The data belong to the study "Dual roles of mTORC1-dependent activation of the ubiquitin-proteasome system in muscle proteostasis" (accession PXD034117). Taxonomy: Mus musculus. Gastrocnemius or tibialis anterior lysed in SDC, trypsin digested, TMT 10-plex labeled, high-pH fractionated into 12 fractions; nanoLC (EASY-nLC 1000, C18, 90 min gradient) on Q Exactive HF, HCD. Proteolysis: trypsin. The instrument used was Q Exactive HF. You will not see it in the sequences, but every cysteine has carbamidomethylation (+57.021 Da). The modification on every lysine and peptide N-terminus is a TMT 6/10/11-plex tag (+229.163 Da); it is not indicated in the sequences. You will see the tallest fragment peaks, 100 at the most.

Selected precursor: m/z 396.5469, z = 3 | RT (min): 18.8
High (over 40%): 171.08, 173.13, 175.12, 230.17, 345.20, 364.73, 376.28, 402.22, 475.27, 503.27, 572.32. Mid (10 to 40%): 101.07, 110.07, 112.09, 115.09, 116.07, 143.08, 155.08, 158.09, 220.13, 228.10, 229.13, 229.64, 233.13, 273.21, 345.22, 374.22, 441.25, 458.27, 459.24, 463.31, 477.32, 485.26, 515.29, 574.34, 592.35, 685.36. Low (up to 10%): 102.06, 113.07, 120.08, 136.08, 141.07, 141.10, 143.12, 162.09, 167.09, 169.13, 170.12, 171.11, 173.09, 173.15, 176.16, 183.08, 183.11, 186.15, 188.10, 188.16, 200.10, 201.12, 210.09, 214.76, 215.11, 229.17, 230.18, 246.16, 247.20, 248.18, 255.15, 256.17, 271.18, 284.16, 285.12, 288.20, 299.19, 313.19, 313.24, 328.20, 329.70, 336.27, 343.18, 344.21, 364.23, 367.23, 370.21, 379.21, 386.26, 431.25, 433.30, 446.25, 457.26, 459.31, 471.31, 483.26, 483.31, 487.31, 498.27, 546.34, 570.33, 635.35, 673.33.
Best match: DGTP(ox)GGP(ox)GIR
Certainty: very likely
Elemental formula: C46[13C]4H83N14[15N]O18
Calculated mass: 1186.6145 Da
Precursor mass error: +3.7 ppm
Explained intensity: 58%
Bonds covered: 9 of 9
Protein's organism: Mus musculus
Fragment matches:
112.09 immonium R-NH3
143.08 P(ox)G-CO internal
143.12 GI-CO internal
158.09 y1-NH3
171.08 P(ox)G internal
171.11 GI internal
175.12 y1
228.10 P(ox)GG internal
229.64 y4 2+
230.17 cleaved tag
271.18 y2-NH3
284.16 P(ox)GI internal
285.12 GGP(ox)G internal
288.20 y2
328.20 y3-NH3
343.18 y7 2+
345.20 b1
345.22 y3
374.22 a2
402.22 b2
441.25 y4-NH3
458.27 y4
475.27 a3
485.26 b3-H2O
498.27 y5-NH3
503.27 b3
515.29 y5
572.32 y6
673.33 b5
685.36 y7